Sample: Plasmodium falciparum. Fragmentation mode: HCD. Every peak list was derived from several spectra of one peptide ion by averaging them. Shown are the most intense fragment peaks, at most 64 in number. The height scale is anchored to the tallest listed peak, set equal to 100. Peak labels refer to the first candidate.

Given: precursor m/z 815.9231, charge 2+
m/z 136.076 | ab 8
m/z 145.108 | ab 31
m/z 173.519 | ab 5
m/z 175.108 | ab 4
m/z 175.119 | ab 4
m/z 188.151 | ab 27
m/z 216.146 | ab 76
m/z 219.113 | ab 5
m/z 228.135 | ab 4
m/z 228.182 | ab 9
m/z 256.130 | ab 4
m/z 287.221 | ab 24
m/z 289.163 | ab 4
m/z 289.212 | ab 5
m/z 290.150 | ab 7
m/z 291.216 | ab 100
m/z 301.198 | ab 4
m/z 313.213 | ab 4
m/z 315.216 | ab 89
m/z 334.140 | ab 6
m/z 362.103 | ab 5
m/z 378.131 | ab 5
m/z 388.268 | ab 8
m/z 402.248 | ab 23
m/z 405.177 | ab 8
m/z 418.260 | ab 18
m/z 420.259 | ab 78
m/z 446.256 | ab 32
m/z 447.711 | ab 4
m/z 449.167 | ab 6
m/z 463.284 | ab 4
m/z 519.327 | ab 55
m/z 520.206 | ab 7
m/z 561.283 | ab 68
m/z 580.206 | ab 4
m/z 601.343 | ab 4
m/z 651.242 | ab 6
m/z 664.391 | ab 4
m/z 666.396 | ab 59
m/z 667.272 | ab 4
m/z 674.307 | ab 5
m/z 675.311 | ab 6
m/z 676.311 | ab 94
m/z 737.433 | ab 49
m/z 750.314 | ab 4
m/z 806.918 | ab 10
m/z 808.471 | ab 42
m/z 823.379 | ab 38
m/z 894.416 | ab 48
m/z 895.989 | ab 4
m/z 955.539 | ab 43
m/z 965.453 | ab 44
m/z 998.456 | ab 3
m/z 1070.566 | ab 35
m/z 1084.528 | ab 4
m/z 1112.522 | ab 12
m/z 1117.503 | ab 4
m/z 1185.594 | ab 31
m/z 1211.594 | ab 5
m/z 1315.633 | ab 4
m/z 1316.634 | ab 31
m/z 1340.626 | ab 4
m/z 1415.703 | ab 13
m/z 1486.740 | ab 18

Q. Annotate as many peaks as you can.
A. {"291.216": "y1 +K(+144.10)", "420.259": "y2 +E", "519.327": "y3 +V", "666.396": "y4 +F", "737.433": "y5 +A", "808.471": "y6 +A", "955.539": "y7 +F", "1070.566": "y8 +D", "1185.594": "y9 +D", "1316.634": "y10 +M", "1415.703": "y11 +V", "216.146": "b1 +(+144.10)-A", "315.216": "b2 +V", "446.256": "b3 +M", "561.283": "b4 +D", "676.311": "b5 +D", "823.379": "b6 +F", "894.416": "b7 +A", "965.453": "b8 +A", "1112.522": "b9 +F", "1211.594": "b10 +V", "1340.626": "b11 +E", "402.248": "y2-H2O", "188.151": "a1", "287.221": "a2", "418.260": "a3", "1084.528": "a9", "806.918": "p-H2O++", "219.113": "int FA", "290.150": "int FAA", "334.140": "int DFA", "362.103": "int MDD", "378.131": "int DDF", "405.177": "int DFAA", "449.167": "int DDFA", "145.108": "tag ion"}

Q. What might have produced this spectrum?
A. (+144.10)-AVMDDFAAFVEK(+144.10)
Match probability: 0.99

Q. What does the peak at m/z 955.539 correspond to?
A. The ion observed at m/z 955.539 is y7. It represents the last 7 residues (FAAFVEK), charge 1+.

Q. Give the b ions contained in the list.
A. b1, b2, b3, b4, b5, b6, b7, b8, b9, b10 and b11.

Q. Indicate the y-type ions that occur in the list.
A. y1, y2, y3, y4, y5, y6, y7, y8, y9, y10 and y11.